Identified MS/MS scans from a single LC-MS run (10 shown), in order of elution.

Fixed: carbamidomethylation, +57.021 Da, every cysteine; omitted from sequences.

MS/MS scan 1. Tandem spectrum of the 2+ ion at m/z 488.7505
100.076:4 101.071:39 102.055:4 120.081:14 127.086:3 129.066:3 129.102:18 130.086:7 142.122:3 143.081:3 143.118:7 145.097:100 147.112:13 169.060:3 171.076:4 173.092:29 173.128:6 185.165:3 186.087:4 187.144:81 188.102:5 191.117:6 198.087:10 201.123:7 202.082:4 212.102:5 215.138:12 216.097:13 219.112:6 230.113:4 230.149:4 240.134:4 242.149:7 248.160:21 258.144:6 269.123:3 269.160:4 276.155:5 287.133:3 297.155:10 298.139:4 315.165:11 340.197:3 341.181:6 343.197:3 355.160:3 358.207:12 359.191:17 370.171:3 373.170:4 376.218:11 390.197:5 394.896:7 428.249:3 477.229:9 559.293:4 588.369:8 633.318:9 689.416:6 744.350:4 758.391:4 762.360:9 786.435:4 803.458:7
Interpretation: TLEGVSNEK, 0.99
Protein: peptidylprolyl isomerase (FKBP5, F7BHG1)
Location: 433-441
Protein's organism: Equus caballus
Precursor neutral mass: 975.486 Da
Fragment annotation:
102.055,imm. E
129.102,y1-18
130.086,y1-17
147.112,y1
187.144,a2
215.138,b2
230.113,y4-18^2
258.144,y2-18
276.155,y2
373.170,y3-17
390.197,y3
477.229,y4
633.318,y6
744.350,y7-18
762.360,y7
Likely interfering peptide: TANTVIQTK/2 at m/z 488.28, with b2 173.092, y2 248.160, b3 287.133, y3 376.218, y5 588.369, y6 689.416, y7 803.458

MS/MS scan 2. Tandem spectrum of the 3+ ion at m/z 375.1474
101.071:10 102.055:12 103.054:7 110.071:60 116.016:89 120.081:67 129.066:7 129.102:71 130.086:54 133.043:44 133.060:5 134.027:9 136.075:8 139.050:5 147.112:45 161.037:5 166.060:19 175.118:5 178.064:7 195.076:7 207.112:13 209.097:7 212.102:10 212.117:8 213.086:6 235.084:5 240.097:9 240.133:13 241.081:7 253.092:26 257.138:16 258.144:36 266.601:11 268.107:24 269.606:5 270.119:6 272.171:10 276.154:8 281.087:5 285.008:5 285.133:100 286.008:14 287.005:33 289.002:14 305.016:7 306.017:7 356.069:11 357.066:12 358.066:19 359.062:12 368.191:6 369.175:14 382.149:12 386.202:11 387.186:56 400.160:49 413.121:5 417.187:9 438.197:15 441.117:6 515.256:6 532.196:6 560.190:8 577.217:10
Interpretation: FHDCCQEK, 0.99
Protein: Vitamin D-binding protein (GC, F6T0P6)
Location: 310-317
Protein's organism: Equus caballus
Precursor neutral mass: 1122.420 Da
Fragment annotation:
101.071,imm. Q
102.055,imm. E
110.071,imm. H
120.081,imm. F
129.102,y1-18
130.086,y1-17
133.043,imm. C(cam)
147.112,y1
253.092,int(HD)
257.138,a2
258.144,y2-18
276.154,y2
285.133,b2
382.149,b3-18
386.202,y3-18
387.186,y3-17
400.160,b3
413.121,int(HDC)
532.196,a4
560.190,b4

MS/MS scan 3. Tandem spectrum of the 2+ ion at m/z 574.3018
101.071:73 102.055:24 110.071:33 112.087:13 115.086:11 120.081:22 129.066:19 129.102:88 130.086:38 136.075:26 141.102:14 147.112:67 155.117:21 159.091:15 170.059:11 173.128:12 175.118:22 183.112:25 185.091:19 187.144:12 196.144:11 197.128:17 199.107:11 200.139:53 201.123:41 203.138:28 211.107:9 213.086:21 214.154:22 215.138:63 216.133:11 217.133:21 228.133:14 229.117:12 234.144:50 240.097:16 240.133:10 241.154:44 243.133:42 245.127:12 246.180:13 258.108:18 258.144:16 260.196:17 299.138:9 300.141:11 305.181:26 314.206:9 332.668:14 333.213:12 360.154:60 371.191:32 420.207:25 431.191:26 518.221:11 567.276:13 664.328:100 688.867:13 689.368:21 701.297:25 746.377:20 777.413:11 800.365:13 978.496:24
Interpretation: IEQIPFDASK, 0.99
Protein: Scinderin (SCIN, A0A3Q2KS36)
Location: 368-377
Protein's organism: Equus caballus
Precursor neutral mass: 1146.589 Da
Fragment annotation:
101.071,imm. Q
102.055,imm. E
120.081,imm. F
129.102,y1-18
130.086,y1-17
147.112,y1
215.138,a2
216.133,y2-18
234.144,y2
243.133,b2
305.181,y3
332.668,y6^2
360.154,int(PFD)
371.191,b3
420.207,y4
431.191,int(PFDA)
518.221,int(PFDAS)
567.276,y5
664.328,y6
777.413,y7

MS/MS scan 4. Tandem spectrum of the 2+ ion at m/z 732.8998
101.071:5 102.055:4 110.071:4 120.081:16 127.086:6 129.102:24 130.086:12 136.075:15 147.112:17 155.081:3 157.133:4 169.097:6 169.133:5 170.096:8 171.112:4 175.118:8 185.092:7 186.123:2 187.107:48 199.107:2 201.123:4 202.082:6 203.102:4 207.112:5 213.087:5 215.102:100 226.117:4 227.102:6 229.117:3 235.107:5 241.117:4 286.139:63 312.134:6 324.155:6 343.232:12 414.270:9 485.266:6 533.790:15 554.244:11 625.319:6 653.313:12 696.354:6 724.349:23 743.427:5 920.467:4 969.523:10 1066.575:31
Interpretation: DVALPPETEVAPVK, 0.99
Protein: Microtubule-associated protein (MAP4, A0A3Q2LJQ0)
Location: 435-448
Protein's organism: Equus caballus
Precursor neutral mass: 1463.785 Da
Fragment annotation:
102.055,imm. E
129.102,y1-18
130.086,y1-17
147.112,y1
169.097,int(AP)
171.112,int(VA)
187.107,a2
199.107,int(PE-28)
201.123,int(EV-28)
215.102,b2
227.102,int(PE)
229.117,int(EV)
286.139,b3
324.155,int(PPE)
343.232,y3
414.270,y4
485.266,y9^2
533.790,y10^2
554.244,int(PPETE)
653.313,int(PPETEV)
743.427,y7
969.523,y9
1066.575,y10

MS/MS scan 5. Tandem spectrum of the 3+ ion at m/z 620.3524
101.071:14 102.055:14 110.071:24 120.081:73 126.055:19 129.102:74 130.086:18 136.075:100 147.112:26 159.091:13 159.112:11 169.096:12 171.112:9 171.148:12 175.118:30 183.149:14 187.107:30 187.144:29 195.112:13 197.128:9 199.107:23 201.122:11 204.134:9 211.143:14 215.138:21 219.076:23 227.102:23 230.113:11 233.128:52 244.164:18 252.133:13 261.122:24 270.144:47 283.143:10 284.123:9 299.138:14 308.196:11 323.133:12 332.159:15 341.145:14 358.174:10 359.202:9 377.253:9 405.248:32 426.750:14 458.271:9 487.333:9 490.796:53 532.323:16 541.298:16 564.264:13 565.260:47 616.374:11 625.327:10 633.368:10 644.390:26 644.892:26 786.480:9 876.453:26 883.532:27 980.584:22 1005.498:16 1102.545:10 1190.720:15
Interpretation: DVPYPPPLPPAVEAIRK, 0.99
Precursor neutral mass: 1858.035 Da
Fragment annotation:
102.055,imm. E
129.102,y1-18
130.086,y1-17
136.075,imm. Y
147.112,y1
187.107,a2
308.196,int(PPL)
405.248,int(PPPL)
487.333,y4
490.796,y9^2
616.374,y5
644.390,y12^2
644.892,y12^2 13C
786.480,y7
883.532,y8
980.584,y9
1190.720,y11
Likely interfering peptide: QTQVSVLPEGGETPLFR/3 at m/z 619.99, with y1 175.118, b2 230.113, b3 358.174, y4 532.323, y5 633.368, y8 876.453, y9 1005.498, y10 1102.545

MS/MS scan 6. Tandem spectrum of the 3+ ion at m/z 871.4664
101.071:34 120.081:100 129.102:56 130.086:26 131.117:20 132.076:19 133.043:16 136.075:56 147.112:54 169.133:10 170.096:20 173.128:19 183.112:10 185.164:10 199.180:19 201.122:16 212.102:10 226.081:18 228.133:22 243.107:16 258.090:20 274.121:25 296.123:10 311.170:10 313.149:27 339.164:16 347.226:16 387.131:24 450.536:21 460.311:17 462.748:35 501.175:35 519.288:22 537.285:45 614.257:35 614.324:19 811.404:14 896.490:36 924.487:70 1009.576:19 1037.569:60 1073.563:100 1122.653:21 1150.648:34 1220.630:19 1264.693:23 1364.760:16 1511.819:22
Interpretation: LSQERPNVLLNQFPCENLLTVK, 0.99
Protein: Tubulin tyrosine ligase like 12 (TTLL12, F6WRP1)
Location: 361-382
Protein's organism: Equus caballus
Precursor neutral mass: 2611.377 Da
Fragment annotation:
101.071,imm. Q
120.081,imm. F
129.102,y1-18
130.086,y1-17
133.043,imm. C(cam)
147.112,y1
173.128,a2
183.112,b2-18
201.122,b2
212.102,int(PN)
228.133,int(LN)
243.107,int(NQ)
258.090,int(PC)
311.170,b3-18
347.226,y3
387.131,int(PCE)
460.311,y4
462.748,b8^2
501.175,int(PCEN)
519.288,b9^2
537.285,y9^2
614.257,int(PCENL)
614.324,b5
896.490,a8
924.487,b8
1009.576,a9
1037.569,b9
1073.563,y9
1122.653,a10
1150.648,b10
1220.630,y10
1264.693,b11

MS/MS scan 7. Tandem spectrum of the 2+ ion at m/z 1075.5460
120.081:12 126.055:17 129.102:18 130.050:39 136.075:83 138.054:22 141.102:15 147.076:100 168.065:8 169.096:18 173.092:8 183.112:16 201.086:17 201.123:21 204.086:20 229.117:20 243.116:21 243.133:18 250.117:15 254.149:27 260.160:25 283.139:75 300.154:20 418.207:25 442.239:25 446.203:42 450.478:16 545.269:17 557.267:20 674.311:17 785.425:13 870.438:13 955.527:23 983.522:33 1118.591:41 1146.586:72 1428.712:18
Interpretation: GRLDNGTVGLYPANYVEAIQ, 0.90
Protein: Protein kinase C and casein kinase substrate in neurons 2 (PACSIN2, A0A9L0T362)
Location: 515-534
Protein's organism: Equus caballus
Precursor neutral mass: 2149.077 Da
Fragment annotation:
130.050,y1-17
136.075,imm. Y
141.102,int(PA-28)
147.076,y1
169.096,int(PA)
173.092,int(EA-28)
183.112,int(TV-18)
201.086,int(EA)
201.123,int(TV)
229.117,int(LD)
243.133,y2-17
260.160,y2
283.139,int(PAN)
300.154,int(VEA)
442.239,b4
446.203,int(YPAN)
545.269,int(PANYV)
674.311,int(PANYVE)
870.438,b9
955.527,a10
983.522,b10
1118.591,a11
1146.586,b11
1428.712,b14

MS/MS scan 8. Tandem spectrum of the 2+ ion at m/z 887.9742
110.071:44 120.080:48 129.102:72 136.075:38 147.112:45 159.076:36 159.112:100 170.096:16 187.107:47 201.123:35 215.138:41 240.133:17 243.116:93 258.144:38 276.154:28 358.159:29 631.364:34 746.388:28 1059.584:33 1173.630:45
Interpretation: SVGTGTVNSLLDELLEK, 0.90
Protein: Caspase-1 (CASP1, Q9TV13)
Location: 16-32
Protein's organism: Equus caballus
Precursor neutral mass: 1773.934 Da
Fragment annotation:
129.102,y1-18
147.112,y1
159.076,int(GT)
159.112,a2
187.107,b2
201.123,int(TV)
258.144,y2-18
276.154,y2
358.159,int(LDE)
631.364,y5
746.388,y6
1059.584,y9
1173.630,y10

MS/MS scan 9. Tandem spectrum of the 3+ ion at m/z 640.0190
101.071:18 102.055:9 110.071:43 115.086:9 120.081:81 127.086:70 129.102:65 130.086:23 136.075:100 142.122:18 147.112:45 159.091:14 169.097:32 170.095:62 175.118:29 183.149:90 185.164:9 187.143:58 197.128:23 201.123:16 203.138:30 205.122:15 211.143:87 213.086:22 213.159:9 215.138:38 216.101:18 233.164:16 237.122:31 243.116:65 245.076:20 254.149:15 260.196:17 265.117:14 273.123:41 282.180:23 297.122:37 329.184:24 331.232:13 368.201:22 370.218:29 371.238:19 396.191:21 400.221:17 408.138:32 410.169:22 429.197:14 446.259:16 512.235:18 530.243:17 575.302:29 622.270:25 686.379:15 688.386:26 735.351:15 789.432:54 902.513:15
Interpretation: ITYEDLPAIITIEDAIK, 0.99
Precursor neutral mass: 1917.035 Da
Fragment annotation:
102.055,imm. E
129.102,y1-18
130.086,y1-17
136.075,imm. Y
147.112,y1
187.143,a2
197.128,b2-18
215.138,b2
260.196,y2
282.180,int(LPA)
331.232,y3
408.138,int(YED)
429.197,int(IEDA)
446.259,y4
575.302,y5
622.270,b5
688.386,y6
735.351,b6
789.432,y7
902.513,y8

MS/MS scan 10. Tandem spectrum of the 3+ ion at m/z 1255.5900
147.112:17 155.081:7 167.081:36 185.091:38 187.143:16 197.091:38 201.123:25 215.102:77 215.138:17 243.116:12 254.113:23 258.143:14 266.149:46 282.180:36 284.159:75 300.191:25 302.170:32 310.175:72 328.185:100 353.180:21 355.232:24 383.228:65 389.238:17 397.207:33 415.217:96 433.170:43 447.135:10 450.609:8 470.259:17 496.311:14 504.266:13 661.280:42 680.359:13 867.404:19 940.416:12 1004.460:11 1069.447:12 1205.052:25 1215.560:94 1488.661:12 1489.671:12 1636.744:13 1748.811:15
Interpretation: [Acetyl]-ATLSPSVVISDDEPGYDLDLFCIPNHYAEDLEK, 0.90
Protein: Hypoxanthine phosphoribosyltransferase (HPRT1, F6SZG4)
Location: 2-34
Protein's organism: Equus caballus
Precursor neutral mass: 3763.748 Da
Fragment annotation:
147.112,y1
155.081,int(PG)
167.081,int(SP-18)
185.091,int(SP)
187.143,int(TL-28)
197.091,b2-18
201.123,int(LS)
215.102,b2
215.138,int(TL)
258.143,y2-18
266.149,int(PSV-18)
284.159,int(PSV)
300.191,a3
302.170,int(TLS)
310.175,b3-18
328.185,b3
383.228,int(PSVV)
389.238,y3
397.207,b4-18
415.217,b4
433.170,int(PGYD)
447.135,int(SDDE)
496.311,int(PSVVI)
504.266,y4
661.280,int(PGYDLD)
680.359,b7-18
867.404,y7
1004.460,y8
1205.052,y20^2
1215.560,y10
1488.661,y12
1489.671,y12 13C
1748.811,y14

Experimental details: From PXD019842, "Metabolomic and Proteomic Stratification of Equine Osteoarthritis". The sample was sourced from Equus caballus. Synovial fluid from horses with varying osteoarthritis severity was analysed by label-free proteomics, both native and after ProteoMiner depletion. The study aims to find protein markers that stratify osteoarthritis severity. Recorded for this sample: material: synovial fluid; extract: ProteoMiner depleted. Proteins were proteolysed with trypsin. MS/MS acquired on Q Exactive.